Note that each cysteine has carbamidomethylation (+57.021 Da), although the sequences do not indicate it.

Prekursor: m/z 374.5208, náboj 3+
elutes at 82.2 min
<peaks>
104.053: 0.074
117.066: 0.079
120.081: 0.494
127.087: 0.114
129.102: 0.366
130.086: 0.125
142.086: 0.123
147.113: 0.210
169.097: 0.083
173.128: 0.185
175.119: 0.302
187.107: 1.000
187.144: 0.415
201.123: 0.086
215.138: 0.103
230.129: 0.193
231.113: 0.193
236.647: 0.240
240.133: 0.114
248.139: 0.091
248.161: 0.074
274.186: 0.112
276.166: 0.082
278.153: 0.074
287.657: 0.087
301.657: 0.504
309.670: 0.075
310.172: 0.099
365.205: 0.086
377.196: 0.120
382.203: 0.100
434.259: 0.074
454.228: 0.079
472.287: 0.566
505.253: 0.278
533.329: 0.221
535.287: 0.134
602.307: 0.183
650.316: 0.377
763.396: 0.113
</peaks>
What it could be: {"DVGSLDEKMK": 0.99}
Share of listed intensity explained: 33%
Bonds covered: 6 of 9
Protein: Protein S100-A13 (S100A13, Q99584)
Location: 52-61
Organism: Homo sapiens
Ion assignments:
<peaks>
104.053: 0.074 (Imm-M)
117.066: 0.079 (unassigned)
120.081: 0.494 (unassigned)
127.087: 0.114 (unassigned)
129.102: 0.366 (y1-H2O)
130.086: 0.125 (y1-NH3)
142.086: 0.123 (unassigned)
147.113: 0.210 (y1)
169.097: 0.083 (unassigned)
173.128: 0.185 (unassigned)
175.119: 0.302 (unassigned)
187.107: 1.000 (a2)
187.144: 0.415 (unassigned)
201.123: 0.086 (unassigned)
215.138: 0.103 (unassigned)
230.129: 0.193 (unassigned)
231.113: 0.193 (unassigned)
236.647: 0.240 (unassigned)
240.133: 0.114 (unassigned)
248.139: 0.091 (unassigned)
248.161: 0.074 (unassigned)
274.186: 0.112 (unassigned)
276.166: 0.082 (unassigned)
278.153: 0.074 (y2)
287.657: 0.087 (unassigned)
301.657: 0.504 (unassigned)
309.670: 0.075 (unassigned)
310.172: 0.099 (unassigned)
365.205: 0.086 (unassigned)
377.196: 0.120 (unassigned)
382.203: 0.100 (y6^2+)
434.259: 0.074 (unassigned)
454.228: 0.079 (y8^2+)
472.287: 0.566 (unassigned)
505.253: 0.278 (unassigned)
533.329: 0.221 (unassigned)
535.287: 0.134 (y4)
602.307: 0.183 (unassigned)
650.316: 0.377 (y5)
763.396: 0.113 (y6)
</peaks>

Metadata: Sample: Homo sapiens. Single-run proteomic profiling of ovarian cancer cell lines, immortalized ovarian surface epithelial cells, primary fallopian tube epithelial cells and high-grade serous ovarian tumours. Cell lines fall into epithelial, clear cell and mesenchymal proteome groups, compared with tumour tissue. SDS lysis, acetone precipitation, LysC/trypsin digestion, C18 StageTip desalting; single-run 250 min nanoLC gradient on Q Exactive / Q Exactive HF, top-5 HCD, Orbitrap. Recorded for this sample: material: cell line; strain: PEO4. The proteins were cleaved with trypsin. Fragmentation mode: HCD.